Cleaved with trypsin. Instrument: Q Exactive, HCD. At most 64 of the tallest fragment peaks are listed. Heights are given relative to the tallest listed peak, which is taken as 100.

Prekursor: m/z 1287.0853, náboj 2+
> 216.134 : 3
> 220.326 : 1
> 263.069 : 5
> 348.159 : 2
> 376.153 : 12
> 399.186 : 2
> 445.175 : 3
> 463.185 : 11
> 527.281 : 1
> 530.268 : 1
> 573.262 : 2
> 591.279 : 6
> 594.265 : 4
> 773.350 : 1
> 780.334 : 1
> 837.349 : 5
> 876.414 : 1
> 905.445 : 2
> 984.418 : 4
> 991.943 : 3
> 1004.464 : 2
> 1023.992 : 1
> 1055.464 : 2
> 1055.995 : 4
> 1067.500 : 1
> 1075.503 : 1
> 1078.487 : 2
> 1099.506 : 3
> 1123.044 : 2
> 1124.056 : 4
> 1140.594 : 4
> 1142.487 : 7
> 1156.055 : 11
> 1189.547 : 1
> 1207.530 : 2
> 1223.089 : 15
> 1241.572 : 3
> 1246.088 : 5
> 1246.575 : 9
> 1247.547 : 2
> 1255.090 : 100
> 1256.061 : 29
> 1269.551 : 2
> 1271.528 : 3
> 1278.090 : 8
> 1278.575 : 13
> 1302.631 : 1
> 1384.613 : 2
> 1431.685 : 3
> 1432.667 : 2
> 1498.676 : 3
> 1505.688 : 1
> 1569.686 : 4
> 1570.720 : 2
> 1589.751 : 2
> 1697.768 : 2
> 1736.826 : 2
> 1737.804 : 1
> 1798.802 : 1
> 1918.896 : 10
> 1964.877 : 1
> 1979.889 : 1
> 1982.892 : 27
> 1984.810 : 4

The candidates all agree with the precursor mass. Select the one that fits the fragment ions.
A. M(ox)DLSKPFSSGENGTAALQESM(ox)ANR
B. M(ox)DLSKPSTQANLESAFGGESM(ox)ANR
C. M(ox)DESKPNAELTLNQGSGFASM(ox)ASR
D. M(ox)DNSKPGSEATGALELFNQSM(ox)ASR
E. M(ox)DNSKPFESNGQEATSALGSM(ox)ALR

B
Tally of matched b and y ions: 11 for A, 30 for B, 2 for C, 2 for D and 3 for E.

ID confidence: confident, 99%
Interpreted peaks: 216.134 int(SK), 263.069 b2, 348.159 a3, 376.153 b3, 399.186 b4-CH4SO, 445.175 b4-H2O, 463.185 b4, 527.281 b5-CH4SO, 530.268 y5-CH4SO, 573.262 b5-H2O, 591.279 b5, 594.265 y5, 773.350 y8-CH4SO, 780.334 y7, 837.349 y8, 876.414 b8, 984.418 y9, 991.943 y19++, 1004.464 b9, 1023.992 y20-CH4SO++, 1055.464 y10, 1055.995 y20++, 1075.503 b10, 1078.487 y11-CH4SO, 1099.506 y21++, 1124.056 y22-CH4SO++, 1142.487 y11, 1156.055 y22++, 1189.547 b11, 1207.530 y12-CH4SO, 1255.090 parent-CH4SO++, 1271.528 y12, 1278.090 parent-H2O++, 1278.575 parent-NH3++, 1302.631 b12, 1384.613 y13, 1431.685 b13, 1498.676 y14, 1505.688 y15-CH4SO, 1569.686 y15, 1589.751 b15, 1697.768 y16, 1736.826 b16, 1798.802 y17, 1918.896 y19-CH4SO, 1964.877 y19-H2O, 1979.889 b19, 1982.892 y19